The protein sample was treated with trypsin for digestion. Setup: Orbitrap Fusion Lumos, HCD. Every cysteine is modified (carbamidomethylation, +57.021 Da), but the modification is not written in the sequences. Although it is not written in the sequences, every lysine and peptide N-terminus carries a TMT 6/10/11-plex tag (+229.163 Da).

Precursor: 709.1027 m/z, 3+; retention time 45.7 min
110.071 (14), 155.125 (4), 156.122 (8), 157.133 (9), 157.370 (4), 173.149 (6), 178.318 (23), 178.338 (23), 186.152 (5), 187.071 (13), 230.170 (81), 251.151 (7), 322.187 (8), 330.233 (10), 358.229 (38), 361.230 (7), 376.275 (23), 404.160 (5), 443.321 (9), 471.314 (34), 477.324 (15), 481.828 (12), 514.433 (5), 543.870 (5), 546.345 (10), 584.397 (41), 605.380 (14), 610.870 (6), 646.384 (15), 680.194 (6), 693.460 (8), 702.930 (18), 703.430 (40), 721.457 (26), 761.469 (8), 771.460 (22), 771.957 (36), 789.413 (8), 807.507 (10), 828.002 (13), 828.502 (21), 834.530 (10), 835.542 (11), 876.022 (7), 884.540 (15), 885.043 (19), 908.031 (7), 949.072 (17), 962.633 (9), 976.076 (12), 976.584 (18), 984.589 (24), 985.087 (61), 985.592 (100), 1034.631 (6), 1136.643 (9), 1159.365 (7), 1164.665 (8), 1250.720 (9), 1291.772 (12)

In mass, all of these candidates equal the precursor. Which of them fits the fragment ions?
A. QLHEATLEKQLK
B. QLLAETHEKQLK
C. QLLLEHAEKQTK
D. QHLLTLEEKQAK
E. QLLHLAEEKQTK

Option: E; peptide: QLLHLAEEKQTK.

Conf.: 99%
Peaks accounted for: 110.071 (imm. H), 230.170 (whole tag), 251.151 (internal-LH), 322.187 (internal-HLA), 330.233 (a1), 358.229 (b1), 361.230 (b4^2), 376.275 (y1), 443.321 (a2), 471.314 (b2), 477.324 (y2), 481.828 (y4^2), 546.345 (y5^2), 584.397 (b3), 605.380 (y3), 610.870 (y6^2), 646.384 (y7^2), 693.460 (a4), 702.930 (y8^2), 703.430 (precursor-NH3^3), 721.457 (b4), 771.460 (y9^2), 771.957 (y9^2 isotope), 828.002 (y10^2), 828.502 (y10^2 isotope), 834.530 (b5), 876.022 (y11-NH3^2), 884.540 (y11^2), 885.043 (y11^2 isotope), 962.633 (y4), 1034.631 (b7), 1291.772 (y7)